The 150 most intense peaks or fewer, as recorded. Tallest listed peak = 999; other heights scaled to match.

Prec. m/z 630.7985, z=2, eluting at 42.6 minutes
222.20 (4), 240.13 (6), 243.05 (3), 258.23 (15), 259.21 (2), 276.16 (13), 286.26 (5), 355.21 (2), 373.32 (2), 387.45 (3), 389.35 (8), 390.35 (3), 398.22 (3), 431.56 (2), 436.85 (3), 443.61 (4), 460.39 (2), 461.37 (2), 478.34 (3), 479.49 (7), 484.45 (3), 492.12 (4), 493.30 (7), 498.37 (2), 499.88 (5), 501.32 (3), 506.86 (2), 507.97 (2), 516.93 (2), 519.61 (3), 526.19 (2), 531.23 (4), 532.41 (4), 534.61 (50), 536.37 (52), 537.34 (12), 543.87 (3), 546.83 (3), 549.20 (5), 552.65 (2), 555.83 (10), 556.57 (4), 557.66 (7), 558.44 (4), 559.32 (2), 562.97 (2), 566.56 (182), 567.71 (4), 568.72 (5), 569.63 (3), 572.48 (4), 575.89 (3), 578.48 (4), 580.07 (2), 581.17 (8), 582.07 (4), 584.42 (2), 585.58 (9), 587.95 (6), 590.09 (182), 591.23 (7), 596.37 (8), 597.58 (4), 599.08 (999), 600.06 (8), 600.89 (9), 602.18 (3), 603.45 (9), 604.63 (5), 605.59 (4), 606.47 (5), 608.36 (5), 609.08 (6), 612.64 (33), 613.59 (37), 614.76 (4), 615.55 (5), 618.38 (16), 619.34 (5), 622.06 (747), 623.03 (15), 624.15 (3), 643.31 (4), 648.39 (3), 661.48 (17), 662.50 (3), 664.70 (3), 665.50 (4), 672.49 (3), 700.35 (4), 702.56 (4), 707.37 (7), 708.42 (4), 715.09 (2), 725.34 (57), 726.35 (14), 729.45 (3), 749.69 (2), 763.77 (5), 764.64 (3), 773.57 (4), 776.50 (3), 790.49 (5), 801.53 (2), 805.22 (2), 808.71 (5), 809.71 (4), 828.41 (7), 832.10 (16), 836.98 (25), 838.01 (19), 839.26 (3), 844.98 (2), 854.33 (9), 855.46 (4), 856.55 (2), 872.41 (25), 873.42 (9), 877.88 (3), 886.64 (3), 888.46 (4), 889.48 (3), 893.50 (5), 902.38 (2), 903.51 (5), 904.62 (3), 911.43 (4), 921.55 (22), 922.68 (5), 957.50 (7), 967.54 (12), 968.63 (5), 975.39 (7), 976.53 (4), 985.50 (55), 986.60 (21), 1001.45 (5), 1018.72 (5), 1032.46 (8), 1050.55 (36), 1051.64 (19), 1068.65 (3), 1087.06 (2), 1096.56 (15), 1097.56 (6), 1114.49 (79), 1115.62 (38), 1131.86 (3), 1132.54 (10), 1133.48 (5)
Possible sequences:
* ERM(+15.99)YEFLEK, very high
Modified residues: oxidation on M3; Error: -2.5 ppm; Bond coverage: 5 of 8; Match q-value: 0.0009; Precursor neutral mass: 1259.582 Da
Ion assignments:
* 536.37 = y4
* 566.56 = y8^2
* 725.34 = b5
* 872.41 = b6
* 985.50 = b7
* 1114.49 = b8
* 622.06 = parent-H2O^2
* 537.34 = y4 M+1
* 726.35 = b5 M+1
* 873.42 = b6 M+1
* 986.60 = b7 M+1
* 1115.62 = b8 M+1

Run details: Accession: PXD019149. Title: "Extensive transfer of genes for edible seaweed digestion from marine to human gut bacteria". Taxon: Bacteroides thetaiotaomicron. Sample conditions: strain: 3731. Enzyme used for proteolysis: trypsin. MS2 spectra: CID, acquired on LTQ Orbitrap Classic. Fragment masses are of low resolution, good to about 0.5 m/z.